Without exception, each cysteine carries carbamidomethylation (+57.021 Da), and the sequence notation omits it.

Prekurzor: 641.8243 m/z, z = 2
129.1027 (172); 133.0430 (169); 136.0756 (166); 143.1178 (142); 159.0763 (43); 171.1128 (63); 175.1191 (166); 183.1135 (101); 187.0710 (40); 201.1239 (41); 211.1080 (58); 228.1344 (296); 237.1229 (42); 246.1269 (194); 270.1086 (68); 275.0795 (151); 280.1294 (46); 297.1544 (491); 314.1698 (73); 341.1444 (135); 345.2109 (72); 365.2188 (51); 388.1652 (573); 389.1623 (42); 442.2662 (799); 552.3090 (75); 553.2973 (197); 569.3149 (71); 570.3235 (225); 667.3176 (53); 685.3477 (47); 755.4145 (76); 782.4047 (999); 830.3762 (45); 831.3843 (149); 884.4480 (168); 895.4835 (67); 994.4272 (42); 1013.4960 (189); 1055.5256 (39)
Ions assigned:
129.1027,y1-H2O
133.0430,imm(C(cam))
211.1080,b2-NH3
228.1344,b2
275.0795,internal NC
341.1444,internal PDQ
345.2109,y3
388.1652,b3
442.2662,y4
552.3090,y5-H2O
553.2973,y5-NH3
570.3235,y5
685.3477,y6
782.4047,y7
895.4835,y8
1055.5256,y9
Best hit: INCIPDQPPTK 0.99
PTMs: only the fixed ones
Calculated monoisotopic mass: 1281.6387 Da
Share of listed intensity explained: 61%
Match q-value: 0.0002
Source protein: Maltase-glucoamylase (MGAM, O43451)
Location: 99-109
Species: Homo sapiens
Neutral mass: 1281.634 Da
Residues the ladder does not order: I1-N2, P9-K11

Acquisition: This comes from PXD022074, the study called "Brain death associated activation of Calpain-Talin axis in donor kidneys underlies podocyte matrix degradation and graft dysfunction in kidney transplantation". Species: Homo sapiens. The sample: run type: fraction series; material: kidney cortex biopsy, pooled; fraction: gel slice 04. enzyme=trypsin. MS instrument: Q Exactive HF.